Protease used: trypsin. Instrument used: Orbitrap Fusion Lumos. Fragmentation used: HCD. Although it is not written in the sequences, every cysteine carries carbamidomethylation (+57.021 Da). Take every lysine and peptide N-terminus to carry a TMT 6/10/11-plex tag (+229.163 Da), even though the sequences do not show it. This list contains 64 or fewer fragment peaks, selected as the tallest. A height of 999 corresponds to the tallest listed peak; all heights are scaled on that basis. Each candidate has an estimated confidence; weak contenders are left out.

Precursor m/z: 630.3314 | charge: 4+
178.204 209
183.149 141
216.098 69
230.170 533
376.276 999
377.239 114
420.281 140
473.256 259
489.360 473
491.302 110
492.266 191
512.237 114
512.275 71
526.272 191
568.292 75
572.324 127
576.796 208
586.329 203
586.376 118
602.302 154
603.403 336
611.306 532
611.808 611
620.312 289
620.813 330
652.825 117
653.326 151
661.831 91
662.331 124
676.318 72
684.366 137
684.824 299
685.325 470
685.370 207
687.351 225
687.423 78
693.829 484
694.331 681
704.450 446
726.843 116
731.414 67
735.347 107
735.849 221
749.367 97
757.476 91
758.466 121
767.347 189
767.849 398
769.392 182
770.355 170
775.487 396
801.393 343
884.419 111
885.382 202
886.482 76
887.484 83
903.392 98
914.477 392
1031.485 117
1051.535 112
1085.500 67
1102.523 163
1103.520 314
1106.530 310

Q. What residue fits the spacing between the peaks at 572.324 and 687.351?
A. The distance between the peaks is 115.027, which fits the residue mass of aspartate (D), 115.027.

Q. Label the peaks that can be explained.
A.
376.276 → y1+
694.331 → b10++ iso1
611.808 → b9-H2O++ iso1
230.170 → tag ion
611.306 → b9-H2O++
693.829 → b10++
489.360 → y2+
685.325 → b10-H2O++ iso1
704.450 → y4+
775.487 → y5+
914.477 → b6+
801.393 → b5+
603.403 → y3+
620.813 → b9++ iso1
684.824 → b10-H2O++
620.312 → b9++
473.256 → b2+
687.351 → b4+
576.796 → b8++
526.272 → b7++
767.347 → b11++
572.324 → b3+
758.466 → y5-NH3+
586.376 → y3-NH3+
1051.535 → b7+
757.476 → y5-H2O+
887.484 → a6+ iso1
687.423 → y4-NH3+
886.482 → a6+
216.098 → int(TN)

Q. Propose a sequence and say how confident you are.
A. ENVDNLHTSM[Oxidation]M[Oxidation]PLATNLK (confidence 99%)

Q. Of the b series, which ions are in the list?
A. b2, b3, b4, b5, b6, b7, b8, b9, b10 and b11.